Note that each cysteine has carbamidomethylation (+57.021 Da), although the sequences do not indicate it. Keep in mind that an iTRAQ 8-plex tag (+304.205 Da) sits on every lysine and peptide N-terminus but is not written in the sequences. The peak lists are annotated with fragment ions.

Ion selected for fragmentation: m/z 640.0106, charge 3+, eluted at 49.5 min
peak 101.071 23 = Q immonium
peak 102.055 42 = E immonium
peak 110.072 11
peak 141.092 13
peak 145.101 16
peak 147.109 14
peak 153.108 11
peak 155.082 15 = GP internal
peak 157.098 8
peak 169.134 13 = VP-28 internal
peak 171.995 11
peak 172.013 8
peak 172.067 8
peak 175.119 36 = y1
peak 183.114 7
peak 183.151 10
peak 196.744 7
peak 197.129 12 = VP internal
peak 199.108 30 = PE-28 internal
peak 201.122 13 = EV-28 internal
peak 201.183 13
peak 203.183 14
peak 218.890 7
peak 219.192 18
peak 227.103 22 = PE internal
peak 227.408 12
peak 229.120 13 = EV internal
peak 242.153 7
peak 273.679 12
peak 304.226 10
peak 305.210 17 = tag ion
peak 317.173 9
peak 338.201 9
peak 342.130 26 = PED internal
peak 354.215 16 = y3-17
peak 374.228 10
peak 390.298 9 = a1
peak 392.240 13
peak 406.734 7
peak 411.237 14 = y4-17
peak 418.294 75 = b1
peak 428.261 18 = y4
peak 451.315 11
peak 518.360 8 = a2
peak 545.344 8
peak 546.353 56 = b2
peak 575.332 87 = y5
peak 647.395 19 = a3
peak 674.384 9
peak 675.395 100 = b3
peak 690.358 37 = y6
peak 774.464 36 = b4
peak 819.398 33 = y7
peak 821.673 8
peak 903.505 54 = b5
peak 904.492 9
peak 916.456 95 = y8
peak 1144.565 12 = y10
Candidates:
1. LQEVEVPEDFGPVR | 99%
Mods: only the fixed ones | Molecular formula: C79[13C]7H136N21[15N]O27 | Theoretical neutral mass: 1917.0150 Da | Precursor error: -2.6 ppm | Precursor neutral mass: 1917.010 Da

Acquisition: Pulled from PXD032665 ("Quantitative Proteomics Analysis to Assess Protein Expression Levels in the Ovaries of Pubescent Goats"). The sample was prepared from Capra hircus. Sample details: strain: Anhui white goat; material: ovary; itraq mix: prepubertal and pubertal ovaries. The digest was prepared with trypsin. Mass spectrometer: Q Exactive HF.